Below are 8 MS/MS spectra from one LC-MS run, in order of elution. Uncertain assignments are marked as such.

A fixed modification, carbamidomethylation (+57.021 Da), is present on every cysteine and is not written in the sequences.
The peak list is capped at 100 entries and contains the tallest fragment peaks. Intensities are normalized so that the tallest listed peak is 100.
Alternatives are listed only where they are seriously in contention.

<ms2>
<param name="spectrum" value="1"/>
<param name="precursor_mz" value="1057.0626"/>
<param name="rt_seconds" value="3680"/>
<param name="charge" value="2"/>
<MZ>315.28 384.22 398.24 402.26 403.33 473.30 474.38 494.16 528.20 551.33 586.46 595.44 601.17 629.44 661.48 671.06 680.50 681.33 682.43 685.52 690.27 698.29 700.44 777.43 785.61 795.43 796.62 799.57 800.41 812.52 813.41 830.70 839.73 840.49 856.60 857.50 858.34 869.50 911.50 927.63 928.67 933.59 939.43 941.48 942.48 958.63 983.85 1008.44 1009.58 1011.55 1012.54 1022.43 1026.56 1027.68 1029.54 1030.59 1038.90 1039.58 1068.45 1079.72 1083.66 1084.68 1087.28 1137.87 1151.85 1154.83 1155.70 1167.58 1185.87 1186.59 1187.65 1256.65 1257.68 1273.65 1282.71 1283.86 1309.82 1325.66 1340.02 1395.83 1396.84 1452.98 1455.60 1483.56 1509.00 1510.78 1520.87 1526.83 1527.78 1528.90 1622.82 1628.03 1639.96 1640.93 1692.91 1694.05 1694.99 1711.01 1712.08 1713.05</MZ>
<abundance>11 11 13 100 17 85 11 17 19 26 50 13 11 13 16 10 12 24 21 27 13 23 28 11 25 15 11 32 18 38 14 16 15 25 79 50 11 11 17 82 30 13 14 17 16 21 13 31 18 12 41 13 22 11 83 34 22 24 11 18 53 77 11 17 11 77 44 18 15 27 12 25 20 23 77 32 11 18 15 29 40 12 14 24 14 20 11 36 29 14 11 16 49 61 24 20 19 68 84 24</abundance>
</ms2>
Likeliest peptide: EGLNATMLQAGVAGNVIAPSAK as its M+1 isotope
Probability correct: 98%
Protein match: Succinyl-diaminopimelate desuccinylase (H641_07572, U1GFT1); Organism: Cutibacterium granulosum
Fragment ions:
- y4, 402.26
- y4 iso1, 403.33
- y5, 473.30
- y5 iso1, 474.38
- y6, 586.46
- y7, 685.52
- b7-NH3, 700.44
- y8, 799.57
- y8 iso1, 800.41
- b8-H2O, 812.52
- y9, 856.60
- y9 iso1, 857.50
- y10, 927.63
- y10 iso1, 928.67
- b9-NH3, 941.48
- b9, 958.63
- b10-H2O, 1011.55
- b10-NH3, 1012.54
- y11, 1026.56
- y11 iso1, 1027.68
- b10, 1029.54
- b10 iso1, 1030.59
- y12, 1083.66
- y13, 1154.83
- y13 iso1, 1155.70
- b12-H2O, 1167.58
- b13, 1256.65
- b13 iso1, 1257.68
- y14, 1282.71
- y14 iso1, 1283.86
- y15, 1395.83
- b16 or y16, 1526.83
- b17-NH3, 1622.82
- y17, 1628.03
- b17, 1639.96
- b17 iso1, 1640.93
- b18-H2O, 1692.91
- b18-H2O iso1, 1694.05
- b18, 1711.01
- b18 iso1, 1712.08

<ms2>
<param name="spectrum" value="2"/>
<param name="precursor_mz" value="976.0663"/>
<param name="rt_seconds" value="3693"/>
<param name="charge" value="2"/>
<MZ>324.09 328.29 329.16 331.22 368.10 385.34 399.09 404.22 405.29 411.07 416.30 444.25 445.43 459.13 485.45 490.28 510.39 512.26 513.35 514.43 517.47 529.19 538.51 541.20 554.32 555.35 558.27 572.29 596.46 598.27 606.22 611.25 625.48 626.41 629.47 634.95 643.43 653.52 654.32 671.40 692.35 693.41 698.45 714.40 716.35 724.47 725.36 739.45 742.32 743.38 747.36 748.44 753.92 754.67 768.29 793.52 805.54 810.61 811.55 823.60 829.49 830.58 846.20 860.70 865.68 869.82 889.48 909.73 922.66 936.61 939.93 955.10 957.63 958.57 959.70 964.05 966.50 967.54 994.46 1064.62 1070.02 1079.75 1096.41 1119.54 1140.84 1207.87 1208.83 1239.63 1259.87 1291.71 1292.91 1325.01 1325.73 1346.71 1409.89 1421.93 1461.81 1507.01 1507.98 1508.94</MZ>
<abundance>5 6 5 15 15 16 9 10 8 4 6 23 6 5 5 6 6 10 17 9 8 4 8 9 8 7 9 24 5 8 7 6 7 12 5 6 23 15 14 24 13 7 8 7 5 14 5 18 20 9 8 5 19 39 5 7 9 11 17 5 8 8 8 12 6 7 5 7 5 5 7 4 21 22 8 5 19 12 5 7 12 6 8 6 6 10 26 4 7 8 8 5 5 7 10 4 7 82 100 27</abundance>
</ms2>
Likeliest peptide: GMAAIPSDQIGVAILKPLR as its M+1 isotope
Probability correct: 98%
Protein match: Transcriptional repressor NrdR (nrdR, U1F2Y4); Organism: Cutibacterium granulosum
Fragment ions:
- b4, 331.22
- y3, 385.34
- a5, 416.30
- b5, 444.25
- b5 iso1, 445.43
- y4, 513.35
- b6, 541.20
- y5, 626.41
- y6, 739.45
- y14^2, 753.92
- y7-NH3, 793.52
- y7, 810.61
- y16^2, 846.20
- y8, 909.73
- y10, 1079.75
- y11, 1207.87
- y13, 1409.89
- y14, 1507.01

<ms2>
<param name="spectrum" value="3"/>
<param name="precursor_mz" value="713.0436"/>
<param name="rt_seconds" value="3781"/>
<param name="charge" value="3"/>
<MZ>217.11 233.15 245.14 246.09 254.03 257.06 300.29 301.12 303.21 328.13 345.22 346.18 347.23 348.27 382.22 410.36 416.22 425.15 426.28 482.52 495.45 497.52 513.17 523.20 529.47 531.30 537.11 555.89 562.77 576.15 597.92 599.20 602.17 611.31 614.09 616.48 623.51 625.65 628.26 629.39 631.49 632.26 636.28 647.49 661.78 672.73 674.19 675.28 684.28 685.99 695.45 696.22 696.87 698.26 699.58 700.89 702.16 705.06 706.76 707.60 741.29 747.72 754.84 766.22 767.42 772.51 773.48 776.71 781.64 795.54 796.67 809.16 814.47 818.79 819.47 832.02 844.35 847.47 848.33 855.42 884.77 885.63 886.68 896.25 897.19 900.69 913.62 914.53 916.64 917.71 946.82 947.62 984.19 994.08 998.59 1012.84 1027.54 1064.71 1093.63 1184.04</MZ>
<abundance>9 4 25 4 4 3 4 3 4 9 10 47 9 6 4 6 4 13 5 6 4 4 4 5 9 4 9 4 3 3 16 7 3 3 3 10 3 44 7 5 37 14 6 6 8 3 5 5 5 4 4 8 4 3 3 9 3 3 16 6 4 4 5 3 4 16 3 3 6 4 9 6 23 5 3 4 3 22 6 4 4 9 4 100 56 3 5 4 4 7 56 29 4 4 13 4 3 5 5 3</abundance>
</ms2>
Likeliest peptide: LMTPGELTNEHVDAVIAGLR as its M+1 isotope
Probability correct: 95%
Other possibilities: LMTPGELTN(deam)EHVDAVIAGLR (5%)
Fragment ions for the leading candidate:
- a2, 217.11
- b2, 245.14
- b3-H2O or y3-NH3, 328.13
- y3, 345.22
- b3, 346.18
- y4, 416.22
- b4-H2O, 425.15
- y5, 529.47
- y17^3, 597.92
- y18^3, 631.49
- y7, 699.58
- parent-H2O^3, 706.76
- y8, 814.47
- y16^2, 847.47
- y17^2, 896.25
- y9, 913.62
- y9 iso1, 914.53
- y18^2, 946.82

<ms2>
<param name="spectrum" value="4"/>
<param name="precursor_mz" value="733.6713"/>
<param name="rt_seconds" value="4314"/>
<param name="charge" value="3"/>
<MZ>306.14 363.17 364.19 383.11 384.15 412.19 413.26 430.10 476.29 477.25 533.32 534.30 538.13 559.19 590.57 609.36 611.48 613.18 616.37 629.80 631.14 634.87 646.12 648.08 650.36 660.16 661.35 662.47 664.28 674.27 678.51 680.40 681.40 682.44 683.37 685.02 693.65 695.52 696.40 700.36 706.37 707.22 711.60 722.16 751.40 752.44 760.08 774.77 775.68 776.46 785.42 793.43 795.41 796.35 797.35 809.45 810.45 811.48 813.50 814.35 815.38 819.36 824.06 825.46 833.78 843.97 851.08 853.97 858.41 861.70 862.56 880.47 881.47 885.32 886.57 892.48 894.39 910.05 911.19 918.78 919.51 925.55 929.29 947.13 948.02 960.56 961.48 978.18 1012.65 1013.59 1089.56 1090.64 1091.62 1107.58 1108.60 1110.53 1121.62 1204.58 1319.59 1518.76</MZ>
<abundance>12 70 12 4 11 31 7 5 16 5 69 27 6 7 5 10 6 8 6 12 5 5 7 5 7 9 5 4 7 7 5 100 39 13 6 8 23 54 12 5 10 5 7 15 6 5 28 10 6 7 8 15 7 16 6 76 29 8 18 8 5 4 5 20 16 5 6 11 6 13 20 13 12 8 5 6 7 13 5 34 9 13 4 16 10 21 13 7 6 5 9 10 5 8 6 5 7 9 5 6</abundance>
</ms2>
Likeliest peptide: GPAWSNSLFEDN(deam)AEFGLGMR
Probability correct: 55%
Other possibilities: GPAWSNSLFEDNAEFGLGMR as its M+1 isotope (35%)
Fragment ions for the leading candidate:
- y2, 306.14
- y3, 363.17
- y3 iso1, 364.19
- b4, 412.19
- b4 iso1, 413.26
- y4, 476.29
- y4 iso1, 477.25
- y5, 533.32
- y5 iso1, 534.30
- b6, 613.18
- y6, 680.40
- y6 iso1, 681.40
- y12^2, 693.65
- b13^2, 695.52
- b7, 700.36
- b8-H2O, 795.41
- b8-NH3, 796.35
- b8-NH3 iso1, 797.35
- y7, 809.45
- y7 iso1, 810.45
- b8, 813.50
- b8 iso1, 814.35
- b15^2, 833.78
- y15^2, 851.08
- b16^2 or y8-H2O, 862.56
- y8, 880.47
- y16^2, 894.39
- b17-H2O^2, 910.05
- b17^2, 918.78
- b9, 960.56
- b9 iso1, 961.48
- b10, 1089.56
- y10, 1110.53
- b11, 1204.58
- b12, 1319.59

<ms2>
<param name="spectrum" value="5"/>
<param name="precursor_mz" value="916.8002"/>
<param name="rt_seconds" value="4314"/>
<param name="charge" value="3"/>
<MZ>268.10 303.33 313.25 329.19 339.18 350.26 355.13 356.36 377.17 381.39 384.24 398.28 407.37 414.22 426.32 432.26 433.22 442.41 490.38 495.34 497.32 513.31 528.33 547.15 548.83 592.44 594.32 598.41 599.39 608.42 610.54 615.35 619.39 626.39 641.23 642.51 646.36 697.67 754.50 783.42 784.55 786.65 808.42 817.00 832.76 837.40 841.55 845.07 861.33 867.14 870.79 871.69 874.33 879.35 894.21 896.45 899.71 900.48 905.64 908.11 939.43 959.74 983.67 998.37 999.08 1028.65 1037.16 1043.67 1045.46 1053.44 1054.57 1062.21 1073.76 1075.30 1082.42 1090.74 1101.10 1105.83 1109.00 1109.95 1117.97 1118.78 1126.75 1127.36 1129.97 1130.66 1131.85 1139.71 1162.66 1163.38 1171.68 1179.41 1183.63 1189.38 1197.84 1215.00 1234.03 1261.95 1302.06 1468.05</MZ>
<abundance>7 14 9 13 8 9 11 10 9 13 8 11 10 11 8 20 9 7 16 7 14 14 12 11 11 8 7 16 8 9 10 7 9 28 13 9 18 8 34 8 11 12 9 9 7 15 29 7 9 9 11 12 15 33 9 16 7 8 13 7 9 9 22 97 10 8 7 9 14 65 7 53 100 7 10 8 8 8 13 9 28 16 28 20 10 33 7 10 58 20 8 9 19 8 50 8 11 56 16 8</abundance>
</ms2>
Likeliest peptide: ILGAAAEQGQDLDALVSLAEHVN(deam)EAGR
Probability correct: 95%
Fragment ions:
- y3, 303.33
- a5, 398.28
- y4-H2O, 414.22
- b5, 426.32
- y4, 432.26
- b6, 497.32
- y5, 547.15
- y10^2, 548.83
- y11^2, 592.44
- b7-H2O, 608.42
- b7, 626.39
- y6, 646.36
- b8, 754.50
- y26^3, 879.35
- y17^2, 905.64
- b20^2, 983.67
- y19^2, 998.37
- b11, 1054.57
- y20^2, 1062.21
- y21^2, 1126.75
- y11, 1183.63
- y23^2, 1197.84
- y25^2, 1261.95

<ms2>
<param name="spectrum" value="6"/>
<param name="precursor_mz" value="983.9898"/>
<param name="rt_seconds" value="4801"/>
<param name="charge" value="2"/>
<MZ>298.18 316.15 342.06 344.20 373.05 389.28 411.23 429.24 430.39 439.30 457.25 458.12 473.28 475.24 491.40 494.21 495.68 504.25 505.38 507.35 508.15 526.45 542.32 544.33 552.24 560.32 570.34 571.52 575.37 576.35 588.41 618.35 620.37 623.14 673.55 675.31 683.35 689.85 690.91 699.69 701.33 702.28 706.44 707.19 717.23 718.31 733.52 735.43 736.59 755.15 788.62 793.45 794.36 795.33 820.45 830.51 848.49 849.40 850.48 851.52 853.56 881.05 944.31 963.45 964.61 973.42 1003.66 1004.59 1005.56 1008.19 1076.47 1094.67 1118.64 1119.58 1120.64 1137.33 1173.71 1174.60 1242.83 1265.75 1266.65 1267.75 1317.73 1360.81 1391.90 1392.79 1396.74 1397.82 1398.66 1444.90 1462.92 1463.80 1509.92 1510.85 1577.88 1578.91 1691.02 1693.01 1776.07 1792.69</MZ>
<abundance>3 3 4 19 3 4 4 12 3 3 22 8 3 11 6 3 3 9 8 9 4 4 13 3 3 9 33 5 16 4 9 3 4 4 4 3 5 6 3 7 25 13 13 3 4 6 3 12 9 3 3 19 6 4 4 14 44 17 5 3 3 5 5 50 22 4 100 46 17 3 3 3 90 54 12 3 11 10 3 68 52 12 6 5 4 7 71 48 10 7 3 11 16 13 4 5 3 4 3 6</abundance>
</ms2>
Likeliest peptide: LDDIIMFDPLSMADLTR as its M+1 isotope
Probability correct: 99%
Protein match: Chaperone protein ClpB (clpB, U1FBN0); Organism: Cutibacterium granulosum
Fragment ions:
- a3, 316.15
- b3, 344.20
- y3, 389.28
- a4, 429.24
- b4-H2O, 439.30
- b4, 457.25
- b4 iso1, 458.12
- y4, 504.25
- a5, 542.32
- b5, 570.34
- b5 iso1, 571.52
- y5, 575.37
- y5 iso1, 576.35
- a6, 673.55
- b6-H2O, 683.35
- b6, 701.33
- b6 iso1, 702.28
- y6, 706.44
- y7, 793.45
- y7 iso1, 794.36
- a7, 820.45
- b7-H2O, 830.51
- b7, 848.49
- b7 iso1, 849.40
- b8, 963.45
- b8 iso1, 964.61
- y9, 1003.66
- y9 iso1, 1004.59
- y10, 1118.64
- y10 iso1, 1119.58
- b10, 1173.71
- b10 iso1, 1174.60
- y11, 1265.75
- y11 iso1, 1266.65
- y12, 1396.74
- y12 iso1, 1397.82
- y13, 1509.92
- y13 iso1, 1510.85
- b14, 1577.88
- b14 iso1, 1578.91

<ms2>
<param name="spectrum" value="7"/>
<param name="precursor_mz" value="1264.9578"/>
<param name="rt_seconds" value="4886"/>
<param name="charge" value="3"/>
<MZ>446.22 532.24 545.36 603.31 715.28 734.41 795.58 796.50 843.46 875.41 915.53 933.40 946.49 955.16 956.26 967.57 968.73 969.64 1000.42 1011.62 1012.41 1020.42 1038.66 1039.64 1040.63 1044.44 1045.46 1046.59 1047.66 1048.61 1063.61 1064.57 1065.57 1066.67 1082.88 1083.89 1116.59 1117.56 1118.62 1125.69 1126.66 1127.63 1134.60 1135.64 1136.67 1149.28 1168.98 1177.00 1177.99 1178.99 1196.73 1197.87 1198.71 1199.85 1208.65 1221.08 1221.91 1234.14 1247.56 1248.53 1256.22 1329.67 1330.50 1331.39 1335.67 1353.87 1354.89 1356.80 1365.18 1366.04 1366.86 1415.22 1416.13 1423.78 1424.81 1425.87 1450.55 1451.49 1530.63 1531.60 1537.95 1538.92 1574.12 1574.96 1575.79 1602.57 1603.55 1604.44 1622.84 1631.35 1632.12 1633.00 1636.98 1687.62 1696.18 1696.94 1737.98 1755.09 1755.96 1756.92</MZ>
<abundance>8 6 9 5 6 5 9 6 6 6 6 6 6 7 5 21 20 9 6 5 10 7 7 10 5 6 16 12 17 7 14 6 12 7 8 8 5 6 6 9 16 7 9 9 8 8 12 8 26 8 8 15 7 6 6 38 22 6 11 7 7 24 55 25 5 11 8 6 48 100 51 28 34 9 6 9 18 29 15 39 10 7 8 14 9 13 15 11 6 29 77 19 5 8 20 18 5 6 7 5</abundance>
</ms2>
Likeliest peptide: MASLEGGSCAVAFASGMAAITATVLN(deam)LASAGDHIVSSPR as its M+1 isotope
Probability correct: 90%
Fragment ions:
- y4, 446.22
- b5, 532.24
- y5, 545.36
- b8-H2O, 715.28
- y7, 795.58
- b9-H2O, 875.41
- y9, 967.57
- y20^2, 1012.41
- b11-H2O, 1045.46
- b11-H2O iso1, 1046.59
- y21^2, 1047.66
- b11, 1063.61
- b11 iso1, 1064.57
- y22^2, 1082.88
- y11, 1125.69
- b12, 1134.60
- y24^2, 1177.00
- y12, 1196.73
- y25^2 or y38^3, 1221.08
- y26^2, 1256.22
- y27^2, 1329.67
- y28^2, 1365.18
- y29^2, 1415.22
- y30^2, 1450.55
- y31^2, 1530.63
- y15, 1537.95
- y15 iso1, 1538.92
- y32^2, 1574.12
- y33^2, 1602.57
- y16, 1636.98
- y17, 1737.98

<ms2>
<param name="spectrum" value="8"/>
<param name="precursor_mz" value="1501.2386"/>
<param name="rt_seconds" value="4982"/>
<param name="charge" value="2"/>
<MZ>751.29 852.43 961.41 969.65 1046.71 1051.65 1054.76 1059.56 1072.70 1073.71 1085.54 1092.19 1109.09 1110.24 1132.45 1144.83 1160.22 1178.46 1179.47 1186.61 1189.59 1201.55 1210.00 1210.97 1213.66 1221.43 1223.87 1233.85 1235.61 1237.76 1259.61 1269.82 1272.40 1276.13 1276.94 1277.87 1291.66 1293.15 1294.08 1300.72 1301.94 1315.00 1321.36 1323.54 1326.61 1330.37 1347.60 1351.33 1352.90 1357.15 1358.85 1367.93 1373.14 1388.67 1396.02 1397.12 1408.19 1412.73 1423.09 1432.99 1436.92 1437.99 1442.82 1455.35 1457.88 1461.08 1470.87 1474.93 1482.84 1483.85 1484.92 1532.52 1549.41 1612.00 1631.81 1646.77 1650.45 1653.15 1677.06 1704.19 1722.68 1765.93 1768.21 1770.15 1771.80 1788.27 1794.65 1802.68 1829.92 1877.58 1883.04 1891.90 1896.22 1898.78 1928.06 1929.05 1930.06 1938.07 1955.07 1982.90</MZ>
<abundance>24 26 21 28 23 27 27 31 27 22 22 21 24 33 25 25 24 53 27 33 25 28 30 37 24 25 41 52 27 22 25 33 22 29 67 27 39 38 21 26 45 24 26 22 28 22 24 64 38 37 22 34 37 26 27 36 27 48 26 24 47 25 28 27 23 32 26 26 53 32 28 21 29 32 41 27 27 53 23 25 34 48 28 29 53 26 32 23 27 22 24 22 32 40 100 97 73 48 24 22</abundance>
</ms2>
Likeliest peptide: LGGTGVATWTQPEGGYFVNLTVMDGTATR as its M+2 isotope
Probability correct: 35%
Other possibilities: LKDGELQAIFAGNMRM(ox)FPIWQYNSR (10%)
Fragment ions for the leading candidate:
- y7, 751.29
- b11, 1072.70
- b11 iso1, 1073.71
- y11, 1178.46
- y11 iso1, 1179.47
- y12-H2O, 1259.61
- b15, 1412.73
- b17, 1722.68
- y18, 1928.06
- y18 iso1, 1929.05

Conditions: The sample was sourced from Cutibacterium granulosum DSM 20700. Proteins were cut into peptides with trypsin. Instrument: Orbitrap Fusion Lumos (fragmentation by CID). Fragment m/z values are accurate only to about 0.5.